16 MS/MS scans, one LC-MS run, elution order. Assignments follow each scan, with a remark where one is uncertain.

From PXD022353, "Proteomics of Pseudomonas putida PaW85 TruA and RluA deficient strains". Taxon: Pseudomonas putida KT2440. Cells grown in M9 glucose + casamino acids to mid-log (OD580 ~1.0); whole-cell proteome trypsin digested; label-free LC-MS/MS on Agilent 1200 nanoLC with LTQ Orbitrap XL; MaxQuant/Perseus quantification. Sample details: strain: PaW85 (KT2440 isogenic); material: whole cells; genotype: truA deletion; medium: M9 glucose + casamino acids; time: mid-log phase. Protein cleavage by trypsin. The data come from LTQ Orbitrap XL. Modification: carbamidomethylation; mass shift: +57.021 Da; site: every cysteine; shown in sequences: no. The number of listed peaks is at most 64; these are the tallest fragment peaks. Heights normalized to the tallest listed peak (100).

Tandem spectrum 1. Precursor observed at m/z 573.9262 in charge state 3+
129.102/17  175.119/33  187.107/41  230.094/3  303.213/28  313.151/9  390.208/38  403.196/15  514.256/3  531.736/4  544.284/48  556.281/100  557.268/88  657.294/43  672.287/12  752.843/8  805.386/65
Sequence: DVGRNDPCPCGSEKK at M+1
How sure: 60%
Alternatives: something unlisted 40%
Assignments:
805.386: y7
657.294: b6
187.107: a2
129.102: y1-H2O
403.196: y7^2
531.736: y9^2

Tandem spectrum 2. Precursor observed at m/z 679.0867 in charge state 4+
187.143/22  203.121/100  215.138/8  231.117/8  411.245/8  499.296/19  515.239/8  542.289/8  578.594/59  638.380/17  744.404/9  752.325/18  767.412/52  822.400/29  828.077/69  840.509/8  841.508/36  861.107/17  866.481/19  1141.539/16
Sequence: MVEDLTHRQEGAHNDLVENLVHR at M+1
How sure: 85%
Alternatives: something unlisted 15%
PTMs: none
Chemical formula: C113H182N38O38S
Matched intensity: 71%
Protein match: Magnesium transporter MgtE (mgtE, Q88EJ1)
Assignments:
203.121: a2
828.077: y21^3
578.594: b15^3
767.412: y6
187.143: LT-CO internal
866.481: y7
861.107: y22^3
638.380: y5
411.245: y3
215.138: LT internal
231.117: b2

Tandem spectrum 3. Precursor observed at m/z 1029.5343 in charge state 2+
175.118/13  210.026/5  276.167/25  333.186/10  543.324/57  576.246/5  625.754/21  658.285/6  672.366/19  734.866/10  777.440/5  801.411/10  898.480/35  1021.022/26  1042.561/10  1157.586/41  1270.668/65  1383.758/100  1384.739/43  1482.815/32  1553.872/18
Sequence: FDGNAAVLLN[+0.9840]NKQEPIGTR
How sure: 70%
Alternatives: FDGNAAVLLNNKQ[+0.9840]EPIGTR 25%
Protein match: Large ribosomal subunit protein uL14 (rplN, Q88QM5)
Assignments, assuming the first:
1383.758: y12
1270.668: y11
543.324: y5
1157.586: y10
898.480: y17^2
1482.815: y13
1021.022: parent-NH3^2
276.167: y2
672.366: y6
1553.872: y14
175.118: y1
333.186: y3
1042.561: y9
658.285: b7-NH3
576.246: b6
777.440: y14^2

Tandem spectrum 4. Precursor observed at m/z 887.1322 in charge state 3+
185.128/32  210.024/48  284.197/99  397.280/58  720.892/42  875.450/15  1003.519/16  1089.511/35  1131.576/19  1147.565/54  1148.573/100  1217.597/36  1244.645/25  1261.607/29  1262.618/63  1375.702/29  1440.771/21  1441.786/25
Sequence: FGEDRANIWKPVLQQDVATQSVR at M+2
How sure: 90%
PTMs: none
Chemical formula: C117H185N35O36
Matched intensity: 31%
Protein match: Sulfatase N-terminal domain-containing protein (PP_1838, Q88LT9)
Assignments:
720.892: y13^2
1217.597: b10
1089.511: b9
1441.786: y13 iso1
1244.645: y11
1440.771: y13
1131.576: y10
1003.519: y9
875.450: y8

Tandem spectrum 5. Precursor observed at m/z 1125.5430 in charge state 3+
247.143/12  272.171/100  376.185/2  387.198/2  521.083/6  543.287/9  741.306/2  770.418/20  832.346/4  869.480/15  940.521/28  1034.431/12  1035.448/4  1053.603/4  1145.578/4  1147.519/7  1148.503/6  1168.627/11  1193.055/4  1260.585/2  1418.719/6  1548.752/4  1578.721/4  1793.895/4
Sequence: LVQAYRHGCFPWYQDGQPILWWSPDPR at M+2
How sure: 55%
Alternatives: something unlisted 45%
Assignments:
272.171: y2
1548.752: y13-H2O
387.198: y3

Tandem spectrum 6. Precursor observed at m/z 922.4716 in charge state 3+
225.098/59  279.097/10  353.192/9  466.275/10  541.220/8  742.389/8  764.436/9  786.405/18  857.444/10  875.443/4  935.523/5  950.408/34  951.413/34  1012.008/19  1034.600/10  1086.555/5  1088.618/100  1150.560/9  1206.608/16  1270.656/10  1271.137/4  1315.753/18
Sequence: SHKIEFPCDDYPIKVIGDTVVGFK at M+1
How sure: 90%
PTMs: only the fixed ones
Chemical formula: C127H194N30O37S
Matched intensity: 36%
Protein match: UPF0250 protein PP_4802 (PP_4802, Q88DM3)
Assignments:
225.098: b2
1012.008: y18^2
1206.608: y21^2
466.275: b4
1270.656: y22^2
1034.600: y10
353.192: b3
742.389: b6
935.523: y9

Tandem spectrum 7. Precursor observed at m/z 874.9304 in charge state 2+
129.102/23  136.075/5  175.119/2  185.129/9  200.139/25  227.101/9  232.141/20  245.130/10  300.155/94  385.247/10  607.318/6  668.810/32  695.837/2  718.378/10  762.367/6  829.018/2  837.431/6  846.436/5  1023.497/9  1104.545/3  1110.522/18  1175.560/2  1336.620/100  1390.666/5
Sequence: LADLPESGQ[+0.9840]MVLFDGR
How sure: 98%
PTMs: deamidation on Q9
Chemical formula: C76H121N19O26S
Error: +0.7 ppm
Matched intensity: 74%
Protein match: DNA-directed RNA polymerase subunit beta (rpoB, Q88QP2)
Assignments:
1336.620: y12
300.155: b3
668.810: y12^2
232.141: y2
1110.522: y10
185.129: b2
227.101: PE internal
1023.497: y9
607.318: y5
837.431: y7
175.119: y1

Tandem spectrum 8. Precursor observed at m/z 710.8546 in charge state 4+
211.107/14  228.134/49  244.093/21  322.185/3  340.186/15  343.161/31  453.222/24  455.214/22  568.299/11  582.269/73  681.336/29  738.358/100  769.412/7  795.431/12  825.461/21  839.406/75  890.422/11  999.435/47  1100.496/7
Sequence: VQDPLEIVGLRDTTTTTCTGVEMFR at M+1
How sure: 50%
Alternatives: VQDPLEIVGLRETSTTTCTGVEMFR at M+1 50%
Assignments, assuming the first:
738.358: y6
839.406: y7
582.269: y4
228.134: b2
999.435: y8
343.161: b3
681.336: y5
453.222: y3
455.214: DPLE internal
244.093: QD internal
340.186: PLE internal
211.107: b2-NH3
769.412: b14^2
322.185: y2

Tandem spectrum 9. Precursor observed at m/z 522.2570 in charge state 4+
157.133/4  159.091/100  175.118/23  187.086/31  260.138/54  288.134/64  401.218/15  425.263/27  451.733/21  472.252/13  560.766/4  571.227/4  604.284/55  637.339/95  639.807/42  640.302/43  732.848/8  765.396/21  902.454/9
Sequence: TWLAFWASSMHQPDLHR at M+3
How sure: 99%
PTMs: none
Chemical formula: C96H135N27O24S
Matched intensity: 94%
Protein match: HTH-type transcriptional regulator BetI (betI, A0A140FWS5)
Assignments:
159.091: imm. W
637.339: y5
288.134: b2
604.284: y10^2
260.138: a2
640.302: y11^2 iso1
639.807: y11^2
425.263: y3
175.118: y1
451.733: y7^2
765.396: y6
401.218: b3
472.252: b4
902.454: y7
732.848: y12^2
560.766: y9^2

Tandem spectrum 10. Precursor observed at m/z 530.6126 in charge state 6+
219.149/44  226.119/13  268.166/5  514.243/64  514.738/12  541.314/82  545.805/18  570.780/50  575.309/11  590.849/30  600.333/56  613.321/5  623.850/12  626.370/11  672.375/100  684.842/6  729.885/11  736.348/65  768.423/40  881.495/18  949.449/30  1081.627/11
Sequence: KIATGEYDALGDISTLADPGVVQHLIDTHK at M+1
How sure: 55%
Alternatives: something unlisted 45%
Assignments:
672.375: y12^2
600.333: b6
949.449: b9
545.805: y9^2
623.850: y11^2
729.885: y13^2
613.321: y5

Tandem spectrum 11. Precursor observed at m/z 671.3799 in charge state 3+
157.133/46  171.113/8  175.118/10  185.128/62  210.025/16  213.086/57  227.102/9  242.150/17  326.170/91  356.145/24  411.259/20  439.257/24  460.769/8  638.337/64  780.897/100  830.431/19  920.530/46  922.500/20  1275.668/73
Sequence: ALLPDLLPEEPDALHVLR at M+1
How sure: 60%
Alternatives: something unlisted 40%
Assignments:
326.170: LPD internal
1275.668: y11
638.337: y11^2
185.128: b2
213.086: PD internal
157.133: a2
920.530: y8
439.257: LLPD internal
356.145: PEE internal
175.118: y1
227.102: PE internal
460.769: y8^2

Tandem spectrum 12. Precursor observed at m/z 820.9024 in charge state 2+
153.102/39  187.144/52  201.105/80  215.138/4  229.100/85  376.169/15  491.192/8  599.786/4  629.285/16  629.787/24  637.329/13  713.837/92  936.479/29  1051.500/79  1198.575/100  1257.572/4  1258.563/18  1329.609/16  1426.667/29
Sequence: TLPMFN[+0.9840]DALSFVER
How sure: 90%
PTMs: deamidation on N6
Chemical formula: C74H113N17O23S
Error: -0.8 ppm
Matched intensity: 86%
Protein match: Small ribosomal subunit protein uS2 (rpsB, Q88MI0)
Assignments:
1198.575: y10
713.837: y12^2
229.100: PM internal
201.105: PM-CO internal
1051.500: y9
187.144: a2
936.479: y8
1426.667: y12
1329.609: y11
376.169: PMF internal
637.329: y5
491.192: PMFN[+0.9840] internal
215.138: b2
599.786: y10^2

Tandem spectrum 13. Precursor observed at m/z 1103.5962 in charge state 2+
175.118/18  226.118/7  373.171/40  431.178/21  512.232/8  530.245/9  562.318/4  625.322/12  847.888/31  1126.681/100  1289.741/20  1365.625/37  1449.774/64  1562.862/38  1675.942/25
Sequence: SVDEVLLCYPGILAIIHHR at M+1
How sure: 90%
PTMs: only the fixed ones
Chemical formula: C100H161N27O27S
Matched intensity: 73%
Protein match: serine O-acetyltransferase (PP_0228, Q88RA5)
Assignments:
1126.681: y10
1449.774: y12
1562.862: y13
1675.942: y14
431.178: b4
1289.741: y11
175.118: y1
625.322: b6-H2O
530.245: b5
512.232: b5-H2O
562.318: y4

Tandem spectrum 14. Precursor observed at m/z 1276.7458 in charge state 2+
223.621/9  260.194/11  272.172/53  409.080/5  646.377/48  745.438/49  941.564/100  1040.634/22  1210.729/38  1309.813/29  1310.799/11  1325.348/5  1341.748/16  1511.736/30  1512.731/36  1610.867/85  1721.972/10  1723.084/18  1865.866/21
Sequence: TLLASSEKGELLVAVVPVVGTLDLK at M+1
How sure: 90%
PTMs: none
Chemical formula: C116H203N27O36
Matched intensity: 52%
Protein match: Cys-tRNA(Pro)/Cys-tRNA(Cys) deacylase (ybaK, Q88NX6)
Assignments:
941.564: y9
745.438: y7
646.377: y6
1210.729: y12
1309.813: y13
1040.634: y10
1341.748: b13
260.194: y2

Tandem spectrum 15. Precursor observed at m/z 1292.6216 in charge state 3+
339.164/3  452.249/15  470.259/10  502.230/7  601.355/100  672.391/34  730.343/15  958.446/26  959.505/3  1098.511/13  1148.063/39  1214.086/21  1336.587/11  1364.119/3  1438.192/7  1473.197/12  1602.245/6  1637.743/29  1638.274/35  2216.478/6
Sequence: DLAFKDGVIPAAQIHQCEMAVMADNFACVAPTASLI at M+1
How sure: 45%
Alternatives: DLAFKDGVIPAAQIHQCEMAVMADN[+0.9840]FACVAPTASLI 10%; something unlisted 45%
Assignments, assuming the first:
601.355: y6
1148.063: b21^2
672.391: y7
1637.743: b30^2
730.343: b7-NH3
1098.511: b20^2
470.259: PTASL internal
1602.245: b29^2
959.505: b9

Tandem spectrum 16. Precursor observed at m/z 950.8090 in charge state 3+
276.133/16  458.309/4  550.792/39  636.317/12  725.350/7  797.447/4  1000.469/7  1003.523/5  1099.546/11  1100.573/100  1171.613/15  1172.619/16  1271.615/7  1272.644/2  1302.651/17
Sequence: FQPQGDVVEVIGNYMAPGMEIDVALR at M+2
How sure: 90%
PTMs: none
Chemical formula: C126H198N32O39S2
Matched intensity: 89%
Protein match: Ribonuclease R (rnr, Q88DE6)
Assignments:
1100.573: y10
550.792: y10^2
1302.651: y12
1172.619: y11 iso1
276.133: b2
1171.613: y11
1099.546: b10
1000.469: b9
1003.523: y9
458.309: y4
797.447: y7-H2O